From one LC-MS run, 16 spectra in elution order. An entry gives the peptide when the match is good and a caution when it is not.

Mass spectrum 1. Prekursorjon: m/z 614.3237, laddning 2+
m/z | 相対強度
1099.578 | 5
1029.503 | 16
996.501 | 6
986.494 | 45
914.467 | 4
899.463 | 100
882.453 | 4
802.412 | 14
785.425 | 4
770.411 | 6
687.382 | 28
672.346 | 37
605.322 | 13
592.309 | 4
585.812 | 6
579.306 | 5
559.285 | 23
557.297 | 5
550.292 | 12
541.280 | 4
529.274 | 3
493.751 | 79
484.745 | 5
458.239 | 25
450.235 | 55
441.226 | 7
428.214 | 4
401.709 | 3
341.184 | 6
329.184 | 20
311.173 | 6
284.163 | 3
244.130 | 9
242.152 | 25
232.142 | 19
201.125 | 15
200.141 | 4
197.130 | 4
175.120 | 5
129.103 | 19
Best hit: GAISPDKTPEGR
Reliability: 99%
Modifications: none
Chemical formula: C51H86N16O19
What each peak is: y1 = 175.12; internal IS = 201.13; y2 = 232.14; b3 = 242.15; internal DK = 244.13; b4-H2O = 311.17; b4 = 329.18; internal PDK = 341.18; y7++ = 401.71; internal SPDK = 428.21; y8-H2O++ = 441.23; y8++ = 450.24; y4 = 458.24; y9-H2O++ = 484.75; y9++ = 493.75; y5-H2O = 541.28; y10++ = 550.29; y5 = 559.29; y11++ = 585.81; parent-H2O++ = 605.32; y6 = 687.38; b8 = 770.41; y7 = 802.41; y8 = 899.46; y9 = 986.49; b10 = 996.50; y10 = 1099.58

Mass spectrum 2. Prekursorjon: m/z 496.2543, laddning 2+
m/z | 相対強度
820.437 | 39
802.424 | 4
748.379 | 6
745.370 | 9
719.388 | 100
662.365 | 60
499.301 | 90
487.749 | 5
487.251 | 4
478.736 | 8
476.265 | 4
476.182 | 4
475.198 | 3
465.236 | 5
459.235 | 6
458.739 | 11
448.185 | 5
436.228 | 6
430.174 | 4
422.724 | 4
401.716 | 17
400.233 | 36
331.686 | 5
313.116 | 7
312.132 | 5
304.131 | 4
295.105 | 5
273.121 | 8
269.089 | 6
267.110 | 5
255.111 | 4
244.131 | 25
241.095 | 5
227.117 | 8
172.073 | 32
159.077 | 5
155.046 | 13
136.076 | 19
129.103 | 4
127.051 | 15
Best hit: GNTGYVRPQ
Reliability: 99%
Modifications: none
Chemical formula: C42H66N14O14
What each peak is: immonium Y = 136.08; b2-NH3 = 155.05; internal TG = 159.08; b2 = 172.07; y2 = 244.13; b3-H2O = 255.11; b3 = 273.12; b4-H2O = 312.13; b4-NH3 = 313.12; y5++ = 331.69; y3 = 400.23; y7-H2O++ = 401.72; y8-H2O++ = 458.74; y8-NH3++ = 459.24; b5-H2O = 475.20; b5-NH3 = 476.18; internal GYVR = 476.27; parent-H2O++ = 487.25; parent-H2O++ 13C = 487.75; y4 = 499.30; y5 = 662.37; y6 = 719.39; b7 = 748.38; y7-H2O = 802.42; y7 = 820.44

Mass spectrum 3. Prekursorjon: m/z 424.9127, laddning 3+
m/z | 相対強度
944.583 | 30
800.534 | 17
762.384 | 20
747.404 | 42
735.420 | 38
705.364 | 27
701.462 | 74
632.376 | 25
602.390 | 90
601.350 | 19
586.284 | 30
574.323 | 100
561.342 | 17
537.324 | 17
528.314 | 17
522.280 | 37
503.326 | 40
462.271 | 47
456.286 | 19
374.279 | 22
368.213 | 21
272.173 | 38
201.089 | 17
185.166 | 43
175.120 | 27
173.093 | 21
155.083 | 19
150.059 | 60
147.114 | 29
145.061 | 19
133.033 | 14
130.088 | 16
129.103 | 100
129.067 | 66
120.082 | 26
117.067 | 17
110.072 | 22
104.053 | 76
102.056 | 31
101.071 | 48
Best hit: AGAEGSVVVEKVK
Reliability: 99%
Modifications: none
Chemical formula: C55H97N15O19
What each peak is: a2 = 101.07; immonium E = 102.06; b2 = 129.07; y1-H2O = 129.10; y1-NH3 = 130.09; y1 = 147.11; y3 = 374.28; internal VVEK = 456.29; y4 = 503.33; y10-H2O++ = 528.31; y10++ = 537.32; y12++ = 601.35; y5 = 602.39; y6 = 701.46; y7 = 800.53; y9 = 944.58

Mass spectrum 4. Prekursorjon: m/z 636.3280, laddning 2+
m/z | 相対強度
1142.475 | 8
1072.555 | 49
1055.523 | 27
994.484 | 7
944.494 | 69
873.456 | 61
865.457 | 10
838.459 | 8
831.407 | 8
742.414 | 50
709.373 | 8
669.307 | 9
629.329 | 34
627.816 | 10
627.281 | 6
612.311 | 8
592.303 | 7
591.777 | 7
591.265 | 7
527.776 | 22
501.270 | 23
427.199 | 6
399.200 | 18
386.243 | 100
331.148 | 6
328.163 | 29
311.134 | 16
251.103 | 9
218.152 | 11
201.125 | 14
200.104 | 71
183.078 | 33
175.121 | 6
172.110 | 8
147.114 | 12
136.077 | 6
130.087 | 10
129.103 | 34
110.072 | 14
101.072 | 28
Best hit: AQQAMLQDPAAK
Reliability: 99%
Modifications: none
Chemical formula: C53H90N16O18S
What each peak is: immonium Q = 101.07; y1-H2O = 129.10; y1-NH3 = 130.09; y1 = 147.11; a2 = 172.11; b2-NH3 = 183.08; b2 = 200.10; y2-NH3 = 201.13; y2 = 218.15; b3-NH3 = 311.13; b3 = 328.16; internal QAM = 331.15; y4 = 386.24; b4 = 399.20; y5 = 501.27; y10-H2O++ = 527.78; parent-NH3++ = 627.82; y6 = 629.33; y7 = 742.41; y8 = 873.46; y9 = 944.49; y10-NH3 = 1055.52; y10 = 1072.56

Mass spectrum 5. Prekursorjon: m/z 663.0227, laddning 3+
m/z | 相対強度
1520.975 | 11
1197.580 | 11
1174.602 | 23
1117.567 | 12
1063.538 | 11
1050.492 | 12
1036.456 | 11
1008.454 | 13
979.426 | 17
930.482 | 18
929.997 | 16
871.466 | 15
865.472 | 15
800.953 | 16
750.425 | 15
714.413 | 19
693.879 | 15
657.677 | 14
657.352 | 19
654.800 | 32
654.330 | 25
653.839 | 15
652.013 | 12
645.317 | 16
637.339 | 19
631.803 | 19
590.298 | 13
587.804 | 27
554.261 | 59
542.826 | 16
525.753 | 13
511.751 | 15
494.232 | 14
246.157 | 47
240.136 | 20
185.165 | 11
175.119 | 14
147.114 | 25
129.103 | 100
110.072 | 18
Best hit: KEETIIVGGAGSQDKIN[Deamidated]AR
Reliability: 98%
Modifications: deamidation on N17
Chemical formula: C83H143N25O31
What each peak is: y1 = 175.12; b2-H2O = 240.14; y2 = 246.16; y12++ = 587.80; y13++ = 637.34; parent-NH3+++ = 657.35; y14++ = 693.88; b6 = 714.41; y15++ = 750.43; y16++ = 800.95; y17++ = 865.47; b17++ = 871.47; y18++ = 930.00; y11 = 1117.57; y12 = 1174.60

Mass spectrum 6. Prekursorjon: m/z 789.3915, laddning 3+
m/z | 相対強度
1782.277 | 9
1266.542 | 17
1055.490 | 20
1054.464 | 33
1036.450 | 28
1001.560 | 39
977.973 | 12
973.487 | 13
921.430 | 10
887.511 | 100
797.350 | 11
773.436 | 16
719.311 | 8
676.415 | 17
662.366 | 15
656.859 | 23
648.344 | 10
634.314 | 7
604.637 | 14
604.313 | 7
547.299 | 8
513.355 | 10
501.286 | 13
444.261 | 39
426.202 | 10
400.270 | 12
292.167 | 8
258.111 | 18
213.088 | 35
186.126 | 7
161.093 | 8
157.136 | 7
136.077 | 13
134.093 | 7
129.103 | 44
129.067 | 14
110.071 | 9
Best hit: EQYKGMTTDPDVNPNYIRPK
Reliability: 90%
Modifications: none
Chemical formula: C103H160N28O34S
What each peak is: y1-H2O = 129.10; immonium Y = 136.08; internal KG = 186.13; internal DP = 213.09; b2 = 258.11; internal YK = 292.17; y3 = 400.27; internal PDVN = 426.20; y7++ = 444.26; y8++ = 501.29; y4 = 513.36; internal NYIR = 547.30; y11-NH3++ = 648.34; y11++ = 656.86; y5 = 676.42; y6-NH3 = 773.44; y7 = 887.51; b8-H2O = 921.43; y8 = 1001.56; b9-H2O = 1036.45; b9 = 1054.46; b11 = 1266.54

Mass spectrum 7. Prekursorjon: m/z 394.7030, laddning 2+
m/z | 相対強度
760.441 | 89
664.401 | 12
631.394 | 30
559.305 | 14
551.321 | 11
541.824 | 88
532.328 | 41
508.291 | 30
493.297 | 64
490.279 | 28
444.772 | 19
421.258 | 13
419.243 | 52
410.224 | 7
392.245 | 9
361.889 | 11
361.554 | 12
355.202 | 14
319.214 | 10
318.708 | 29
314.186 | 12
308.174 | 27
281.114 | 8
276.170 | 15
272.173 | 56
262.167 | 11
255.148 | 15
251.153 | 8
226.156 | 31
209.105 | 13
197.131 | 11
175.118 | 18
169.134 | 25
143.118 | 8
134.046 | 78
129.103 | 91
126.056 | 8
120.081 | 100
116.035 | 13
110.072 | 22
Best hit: VAHLSFD
Reliability: 90%
Modifications: none
Chemical formula: C36H53N9O11
What each peak is: immonium H = 110.07; y1-H2O = 116.04; immonium F = 120.08; y1 = 134.05; a2 = 143.12; y2 = 281.11; b3 = 308.17; b4 = 421.26; b5-H2O = 490.28; b5 = 508.29

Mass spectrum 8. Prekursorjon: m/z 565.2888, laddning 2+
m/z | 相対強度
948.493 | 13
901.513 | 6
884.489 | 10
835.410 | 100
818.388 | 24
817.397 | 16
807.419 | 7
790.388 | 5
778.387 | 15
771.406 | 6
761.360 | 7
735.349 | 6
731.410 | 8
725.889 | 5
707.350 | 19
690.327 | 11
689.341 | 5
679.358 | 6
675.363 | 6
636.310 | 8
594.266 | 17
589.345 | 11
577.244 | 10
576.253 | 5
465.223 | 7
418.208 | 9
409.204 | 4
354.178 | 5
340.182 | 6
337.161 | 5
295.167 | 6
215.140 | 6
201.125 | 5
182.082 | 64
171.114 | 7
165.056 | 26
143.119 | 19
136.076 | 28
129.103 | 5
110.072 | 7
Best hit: QAHQELAGIY
Reliability: 99%
Modifications: none
Chemical formula: C50H76N14O16
What each peak is: immonium H = 110.07; immonium Y = 136.08; internal GI-CO = 143.12; internal GI = 171.11; y1 = 182.08; y2 = 295.17; b3 = 337.16; b6++ = 354.18; b8-H2O++ = 409.20; b8++ = 418.21; b4 = 465.22; b5-H2O = 576.25; b5-NH3 = 577.24; b5 = 594.27; a6 = 679.36; b6-H2O = 689.34; b6-NH3 = 690.33; b6 = 707.35; b7-NH3 = 761.36; b7 = 778.39; a8 = 807.42; b8-H2O = 817.40; b8-NH3 = 818.39; b8 = 835.41; b9 = 948.49

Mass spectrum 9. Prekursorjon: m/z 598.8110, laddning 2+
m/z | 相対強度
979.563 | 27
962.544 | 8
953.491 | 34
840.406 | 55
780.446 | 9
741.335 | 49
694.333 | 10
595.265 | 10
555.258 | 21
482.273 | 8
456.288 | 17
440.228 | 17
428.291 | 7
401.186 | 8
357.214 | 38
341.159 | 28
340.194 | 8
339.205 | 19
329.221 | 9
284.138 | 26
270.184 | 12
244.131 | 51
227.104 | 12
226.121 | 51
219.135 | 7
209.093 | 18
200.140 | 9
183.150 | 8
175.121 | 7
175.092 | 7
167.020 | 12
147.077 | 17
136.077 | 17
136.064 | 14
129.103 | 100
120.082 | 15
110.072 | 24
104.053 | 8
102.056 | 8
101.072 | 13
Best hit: DKIVWDVGHQ
Reliability: 99%
Modifications: none
Chemical formula: C54H81N15O16
What each peak is: immonium Q = 101.07; immonium H = 110.07; y1 = 147.08; b2-H2O = 226.12; b2-NH3 = 227.10; b2 = 244.13; y2 = 284.14; a3 = 329.22; b3-H2O = 339.21; y3 = 341.16; b3 = 357.21; internal VWD = 401.19; a4 = 428.29; y4 = 440.23; b4 = 456.29; y5 = 555.26; y6 = 741.34; y7 = 840.41; y8 = 953.49

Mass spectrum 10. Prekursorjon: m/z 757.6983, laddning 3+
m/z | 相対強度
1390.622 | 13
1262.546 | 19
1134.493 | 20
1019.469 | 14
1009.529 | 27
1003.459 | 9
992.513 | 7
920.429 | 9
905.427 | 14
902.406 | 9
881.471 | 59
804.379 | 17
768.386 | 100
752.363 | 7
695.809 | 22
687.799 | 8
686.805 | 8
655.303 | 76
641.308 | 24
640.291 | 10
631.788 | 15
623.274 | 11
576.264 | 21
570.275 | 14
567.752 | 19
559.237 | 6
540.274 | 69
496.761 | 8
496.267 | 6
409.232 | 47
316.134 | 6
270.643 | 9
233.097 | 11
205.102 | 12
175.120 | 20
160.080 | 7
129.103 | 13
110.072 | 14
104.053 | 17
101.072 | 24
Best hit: MTTVHAYTNDQQILDMPHR
Reliability: 99%
Modifications: none
Chemical formula: C96H151N29O31S2
What each peak is: immonium Q = 101.07; immonium M = 104.05; immonium H = 110.07; y1 = 175.12; a2 = 205.10; b2 = 233.10; y4++ = 270.64; b3-H2O = 316.13; y3 = 409.23; y8-H2O++ = 496.27; y8-NH3++ = 496.76; y4 = 540.27; b10-NH3++ = 559.24; b10++ = 567.75; b5 = 570.28; b11-NH3++ = 623.27; b11++ = 631.79; b6 = 641.31; y5 = 655.30; b12-H2O++ = 686.81; b12++ = 695.81; b13++ = 752.36; y6 = 768.39; b7 = 804.38; y7 = 881.47; b8 = 905.43; y8-NH3 = 992.51; y8 = 1009.53; b9 = 1019.47; b10 = 1134.49; b11 = 1262.55; b12 = 1390.62

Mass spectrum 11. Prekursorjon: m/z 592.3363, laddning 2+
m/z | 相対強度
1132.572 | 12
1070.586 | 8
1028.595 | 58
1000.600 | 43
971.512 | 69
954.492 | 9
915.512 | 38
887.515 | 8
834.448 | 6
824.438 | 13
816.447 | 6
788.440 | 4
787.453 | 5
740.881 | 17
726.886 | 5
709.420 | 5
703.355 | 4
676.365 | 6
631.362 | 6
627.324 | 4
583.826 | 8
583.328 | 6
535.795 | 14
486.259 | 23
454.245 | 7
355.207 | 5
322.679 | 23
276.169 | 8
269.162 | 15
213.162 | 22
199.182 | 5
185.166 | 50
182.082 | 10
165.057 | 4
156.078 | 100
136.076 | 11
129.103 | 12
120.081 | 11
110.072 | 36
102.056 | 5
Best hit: LVFDRVGQLH
Reliability: 50%
Close rivals: LVFDRVGQIH, 50%
What each peak is, taking the likeliest candidate: immonium H = 110.07; immonium F = 120.08; y1 = 156.08; a2 = 185.17; b2 = 213.16; y2 = 269.16; y6++ = 355.21; y4 = 454.25; y8++ = 486.26; y9++ = 535.80; parent-H2O++ = 583.33; parent-NH3++ = 583.83; b5 = 631.36; y6 = 709.42; b7 = 787.45; y7 = 824.44; a8 = 887.52; b8 = 915.51; y8-NH3 = 954.49; y8 = 971.51; a9 = 1000.60; b9 = 1028.60; y9 = 1070.59

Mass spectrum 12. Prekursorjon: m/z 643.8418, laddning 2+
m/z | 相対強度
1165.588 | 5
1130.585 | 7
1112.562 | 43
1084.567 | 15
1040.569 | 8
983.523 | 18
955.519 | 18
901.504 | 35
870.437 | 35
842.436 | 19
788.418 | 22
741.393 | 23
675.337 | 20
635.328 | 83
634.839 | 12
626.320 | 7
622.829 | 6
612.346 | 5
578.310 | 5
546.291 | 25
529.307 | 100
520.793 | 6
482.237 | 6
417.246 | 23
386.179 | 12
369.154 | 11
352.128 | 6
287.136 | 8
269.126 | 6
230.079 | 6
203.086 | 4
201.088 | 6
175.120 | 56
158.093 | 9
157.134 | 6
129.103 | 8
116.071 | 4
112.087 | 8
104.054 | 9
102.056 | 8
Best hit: NDRLLEELER
Reliability: 99%
Modifications: none
Chemical formula: C53H91N17O20
What each peak is: immonium E = 102.06; immonium R-NH3 = 112.09; y1-NH3 = 158.09; y1 = 175.12; b2 = 230.08; y2-NH3 = 287.14; b3-NH3 = 369.15; b3 = 386.18; y3 = 417.25; b4-NH3 = 482.24; y8-NH3++ = 520.79; y8++ = 529.31; y4 = 546.29; y9-NH3++ = 578.31; b5 = 612.35; parent-H2O++ = 634.84; parent-NH3++ = 635.33; y5 = 675.34; b6 = 741.39; y6 = 788.42; a7 = 842.44; b7 = 870.44; y7 = 901.50; b8 = 983.52; y8-NH3 = 1040.57; a9 = 1084.57; b9 = 1112.56

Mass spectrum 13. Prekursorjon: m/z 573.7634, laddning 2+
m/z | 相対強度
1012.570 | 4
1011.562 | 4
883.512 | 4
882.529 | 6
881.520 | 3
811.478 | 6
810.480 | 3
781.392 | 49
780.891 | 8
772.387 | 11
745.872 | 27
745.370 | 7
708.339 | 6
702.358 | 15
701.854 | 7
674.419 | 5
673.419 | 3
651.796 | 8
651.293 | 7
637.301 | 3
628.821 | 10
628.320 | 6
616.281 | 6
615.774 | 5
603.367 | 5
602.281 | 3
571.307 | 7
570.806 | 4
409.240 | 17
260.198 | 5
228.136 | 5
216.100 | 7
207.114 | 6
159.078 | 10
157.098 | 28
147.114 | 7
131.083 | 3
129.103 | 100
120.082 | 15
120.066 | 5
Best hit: KDMYVEFGGT
Reliability: 60%
What each peak is: y1 = 120.07; immonium F = 120.08; y2-H2O = 159.08; y3-H2O = 216.10; b5 = 637.30

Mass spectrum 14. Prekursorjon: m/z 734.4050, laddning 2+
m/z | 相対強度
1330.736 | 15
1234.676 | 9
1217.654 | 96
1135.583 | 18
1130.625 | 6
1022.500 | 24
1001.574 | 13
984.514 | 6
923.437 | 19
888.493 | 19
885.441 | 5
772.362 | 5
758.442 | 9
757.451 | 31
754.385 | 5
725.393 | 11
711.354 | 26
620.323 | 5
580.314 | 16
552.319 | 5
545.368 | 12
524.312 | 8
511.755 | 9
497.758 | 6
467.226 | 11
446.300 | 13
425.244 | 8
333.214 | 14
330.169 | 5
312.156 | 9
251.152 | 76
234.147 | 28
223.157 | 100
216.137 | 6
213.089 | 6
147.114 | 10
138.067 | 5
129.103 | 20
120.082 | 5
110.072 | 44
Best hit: HISEIMPDVLVSK
Reliability: 99%
Modifications: none
Chemical formula: C65H110N16O20S
What each peak is: immonium H = 110.07; y1-H2O = 129.10; y1 = 147.11; internal PD = 213.09; y2-H2O = 216.14; a2 = 223.16; y2 = 234.15; b2 = 251.15; internal PDV = 312.16; internal ISE = 330.17; y3 = 333.21; internal PDVL = 425.24; y4 = 446.30; b4 = 467.23; b9++ = 511.76; internal PDVLV = 524.31; y5 = 545.37; a5 = 552.32; b5 = 580.31; b6 = 711.35; parent-H2O++ = 725.39; y7 = 757.45; y8 = 888.49; b8 = 923.44; y9 = 1001.57; b9 = 1022.50; y10 = 1130.63; b10 = 1135.58; y11 = 1217.65; y12 = 1330.74

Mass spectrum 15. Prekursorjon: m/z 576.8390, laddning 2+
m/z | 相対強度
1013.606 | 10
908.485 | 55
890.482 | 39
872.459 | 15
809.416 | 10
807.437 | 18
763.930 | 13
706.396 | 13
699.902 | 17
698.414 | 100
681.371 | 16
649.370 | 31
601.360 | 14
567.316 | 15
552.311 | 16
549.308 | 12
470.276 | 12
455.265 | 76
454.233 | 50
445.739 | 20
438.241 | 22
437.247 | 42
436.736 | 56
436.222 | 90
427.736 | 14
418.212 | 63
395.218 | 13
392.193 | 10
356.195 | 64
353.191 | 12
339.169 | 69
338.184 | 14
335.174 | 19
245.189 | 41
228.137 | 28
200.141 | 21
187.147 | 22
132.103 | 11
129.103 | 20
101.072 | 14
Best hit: QVQVPPGTTIL
Reliability: 99%
Modifications: none
Chemical formula: C52H89N13O16
What each peak is: a1 = 101.07; y1 = 132.10; a2 = 200.14; b2 = 228.14; y2 = 245.19; b3-H2O = 338.18; b3-NH3 = 339.17; b3 = 356.20; b4-H2O = 437.25; b4-NH3 = 438.24; internal PPGTT = 454.23; b4 = 455.27; b5 = 552.31; internal PPGTTI = 567.32; y6 = 601.36; b6 = 649.37; y7 = 698.41; b7 = 706.40; b8 = 807.44; b9-H2O = 890.48; b9 = 908.49

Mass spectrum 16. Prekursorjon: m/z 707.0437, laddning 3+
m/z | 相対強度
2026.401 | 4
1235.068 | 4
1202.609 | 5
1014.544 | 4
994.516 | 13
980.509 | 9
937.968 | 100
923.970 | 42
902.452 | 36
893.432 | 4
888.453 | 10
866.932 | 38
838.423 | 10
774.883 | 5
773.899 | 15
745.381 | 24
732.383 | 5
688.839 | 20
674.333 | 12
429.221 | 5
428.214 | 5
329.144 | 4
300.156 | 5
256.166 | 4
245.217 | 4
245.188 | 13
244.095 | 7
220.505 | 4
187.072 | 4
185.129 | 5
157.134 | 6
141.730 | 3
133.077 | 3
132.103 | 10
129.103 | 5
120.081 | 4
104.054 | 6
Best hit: ASRPFDAGRDGFVIGEGAAIL
Reliability: 90%
Modifications: none
Chemical formula: C94H147N27O29
What each peak is: immonium F = 120.08; y1 = 132.10; internal AI-CO = 157.13; internal AI = 185.13; internal DA = 187.07; internal DAG = 244.10; y2 = 245.19; internal AAI = 256.17; internal IGE = 300.16; b6 = 674.33; b13++ = 688.84; b14++ = 745.38; b15++ = 773.90; b16++ = 838.42; b17++ = 866.93; b18-H2O++ = 893.43; b18++ = 902.45; b19++ = 937.97; b20++ = 994.52

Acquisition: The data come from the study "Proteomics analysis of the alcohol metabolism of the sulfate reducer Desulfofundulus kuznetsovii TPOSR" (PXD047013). Source species: Desulfofundulus sp. TPOSR. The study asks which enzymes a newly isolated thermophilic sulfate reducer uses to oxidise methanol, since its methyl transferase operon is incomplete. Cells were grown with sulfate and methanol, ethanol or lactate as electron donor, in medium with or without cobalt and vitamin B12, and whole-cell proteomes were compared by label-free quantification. Cell pellets sonicated in Tris-HCl, reduced (DTT), denatured (urea), alkylated (acrylamide), protein aggregation capture on magnetic beads, trypsin digestion, C8 cleanup; nanoLC C18 50 min gradient, Orbitrap Exploris 480 MS/MS, label-free quantification. Sample conditions: strain: TPOSR (DSM 110707); genome: GCF_011393055.1; material: cells; treatment: methanol (20 mM) as electron donor; time: mid-exponential phase. Peptides were produced with trypsin as the protease. Peptides were fragmented with HCD and the spectra were recorded on Orbitrap Exploris 480.